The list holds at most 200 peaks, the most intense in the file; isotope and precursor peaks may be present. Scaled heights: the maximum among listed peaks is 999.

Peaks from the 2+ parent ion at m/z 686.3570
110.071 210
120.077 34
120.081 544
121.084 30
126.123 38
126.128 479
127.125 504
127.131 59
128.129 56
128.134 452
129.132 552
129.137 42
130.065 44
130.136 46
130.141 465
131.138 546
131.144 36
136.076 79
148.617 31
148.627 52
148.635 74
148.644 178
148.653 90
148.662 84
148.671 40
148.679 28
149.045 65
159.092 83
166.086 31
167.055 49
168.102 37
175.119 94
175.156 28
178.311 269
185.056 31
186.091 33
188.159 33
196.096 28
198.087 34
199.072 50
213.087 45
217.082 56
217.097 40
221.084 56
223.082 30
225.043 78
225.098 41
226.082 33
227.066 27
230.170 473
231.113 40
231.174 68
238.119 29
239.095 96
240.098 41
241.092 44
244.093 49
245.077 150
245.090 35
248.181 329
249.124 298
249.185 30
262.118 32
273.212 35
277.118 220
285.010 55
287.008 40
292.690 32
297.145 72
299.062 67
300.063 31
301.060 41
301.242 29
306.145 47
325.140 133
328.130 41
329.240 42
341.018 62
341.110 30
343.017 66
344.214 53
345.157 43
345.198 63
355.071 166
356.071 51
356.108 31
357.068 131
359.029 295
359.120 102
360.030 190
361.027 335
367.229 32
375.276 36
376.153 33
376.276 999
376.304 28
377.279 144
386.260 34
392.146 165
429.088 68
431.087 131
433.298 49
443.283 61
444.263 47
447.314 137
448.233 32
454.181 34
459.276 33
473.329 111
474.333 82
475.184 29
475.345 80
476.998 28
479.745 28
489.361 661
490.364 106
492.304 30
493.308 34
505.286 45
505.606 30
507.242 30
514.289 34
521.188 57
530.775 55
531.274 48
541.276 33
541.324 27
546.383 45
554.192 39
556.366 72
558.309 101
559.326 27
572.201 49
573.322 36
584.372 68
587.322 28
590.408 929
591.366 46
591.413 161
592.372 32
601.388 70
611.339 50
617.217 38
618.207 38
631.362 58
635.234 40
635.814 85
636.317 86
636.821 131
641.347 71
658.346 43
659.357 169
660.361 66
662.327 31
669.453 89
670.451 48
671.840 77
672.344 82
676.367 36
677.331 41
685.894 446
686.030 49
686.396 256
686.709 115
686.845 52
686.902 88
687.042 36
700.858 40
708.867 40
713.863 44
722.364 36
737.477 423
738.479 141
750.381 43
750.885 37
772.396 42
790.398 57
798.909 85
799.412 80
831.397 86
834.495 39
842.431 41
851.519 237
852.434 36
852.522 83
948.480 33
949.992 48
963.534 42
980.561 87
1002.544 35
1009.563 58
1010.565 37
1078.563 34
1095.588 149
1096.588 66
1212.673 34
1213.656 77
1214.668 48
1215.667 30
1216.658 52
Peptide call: FEDENFTLK[TMT6plex]
ID confidence: 0.99
Modified residues: a TMT 6/10/11-plex tag on K9
Theoretical neutral mass: 1370.6921 Da
Precursor error: +5.4 ppm
Matched intensity: 48%
Observed mass: 1370.699 Da
Fragment assignments: 120.081: imm(F) | 121.084: imm(F)+i | 126.123: tag reporter | 126.128: tag reporter | 127.125: tag reporter | 127.131: tag reporter | 128.129: tag reporter | 128.134: tag reporter | 129.132: tag reporter | 129.137: tag reporter | 130.136: tag reporter | 130.141: tag reporter | 131.138: tag reporter | 131.144: tag reporter | 230.170: intact tag | 231.174: intact tag+i | 249.124: a2 | 277.118: b2 | 341.110: DEN-H2O internal | 359.120: DEN internal | 376.276: y1 | 377.279: y1+i | 392.146: b3 | 489.361: y2 | 490.364: y2+i | 521.188: b4 | 590.408: y3 | 591.413: y3+i | 617.217: b5-H2O | 618.207: b5-NH3 | 635.234: b5 | 737.477: y4 | 738.479: y4+i | 834.495: y5-NH3 | 851.519: y5 | 852.522: y5+i | 963.534: y6-NH3 | 980.561: y6 | 1078.563: y7-NH3 | 1095.588: y7 | 1096.588: y7+i

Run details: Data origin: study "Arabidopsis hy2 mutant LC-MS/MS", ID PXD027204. Sample: Arabidopsis thaliana. Sample conditions: strain: Col-4; material: seedlings; genotype: wild type; medium: half-strength Murashige and Skoog, 1% sucrose, agar; fraction: 5. The digest was prepared with trypsin. Instrument: Orbitrap Fusion Lumos, HCD.